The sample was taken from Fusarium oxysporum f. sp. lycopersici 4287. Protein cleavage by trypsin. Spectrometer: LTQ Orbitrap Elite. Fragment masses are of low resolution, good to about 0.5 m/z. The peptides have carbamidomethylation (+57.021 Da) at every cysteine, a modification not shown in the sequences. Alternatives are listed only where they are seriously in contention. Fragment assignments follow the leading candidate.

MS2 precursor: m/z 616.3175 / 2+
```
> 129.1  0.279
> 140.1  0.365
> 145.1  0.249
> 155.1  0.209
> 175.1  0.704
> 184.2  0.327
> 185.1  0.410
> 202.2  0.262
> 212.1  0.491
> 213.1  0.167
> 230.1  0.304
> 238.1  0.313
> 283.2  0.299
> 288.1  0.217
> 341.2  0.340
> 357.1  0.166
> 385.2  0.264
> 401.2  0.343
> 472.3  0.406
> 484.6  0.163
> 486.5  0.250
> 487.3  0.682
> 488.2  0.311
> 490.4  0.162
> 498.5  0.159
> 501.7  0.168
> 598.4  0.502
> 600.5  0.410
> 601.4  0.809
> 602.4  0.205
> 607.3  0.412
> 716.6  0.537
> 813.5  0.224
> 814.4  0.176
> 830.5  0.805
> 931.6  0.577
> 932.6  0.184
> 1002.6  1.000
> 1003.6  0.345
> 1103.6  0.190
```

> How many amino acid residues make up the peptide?
It contains 11 residues.

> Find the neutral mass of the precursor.
Using (m/z − 1.00728) × 2, the mass is 1230.620 Da.

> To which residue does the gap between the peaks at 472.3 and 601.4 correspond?
They sit 129.1 apart, and that matches glutamate (E) (residue mass 129.0).

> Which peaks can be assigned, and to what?
m/z 175.1: y1 +R
m/z 288.1: y2 +I
m/z 401.2: y3 +L
m/z 472.3: y4 +A
m/z 601.4: y5 +E
m/z 716.6: y6 +D
m/z 830.5: y7 +N
m/z 931.6: y8 +T
m/z 1002.6: y9 +A
m/z 501.7: y9 2+
m/z 1103.6: y10 +T
m/z 230.1: b2 +QT
m/z 212.1: b2-H2O
m/z 283.2: b3-H2O
m/z 385.2: b4-NH3
m/z 202.2: a2
m/z 813.5: b8-H2O or y7-NH3
m/z 607.3: precursor-H2O 2+
m/z 602.4: y5 M+1
m/z 932.6: y8 M+1
m/z 1003.6: y9 M+1

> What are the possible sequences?
QTATNDEALIR, probability 99%

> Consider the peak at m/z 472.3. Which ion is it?
mz=472.3; ion=y4; description=the last 4 residues (ALIR), charge 1+

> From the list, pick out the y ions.
y1, y2, y3, y4, y5, y6, y7, y8, y9 and y10.

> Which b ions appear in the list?
b2.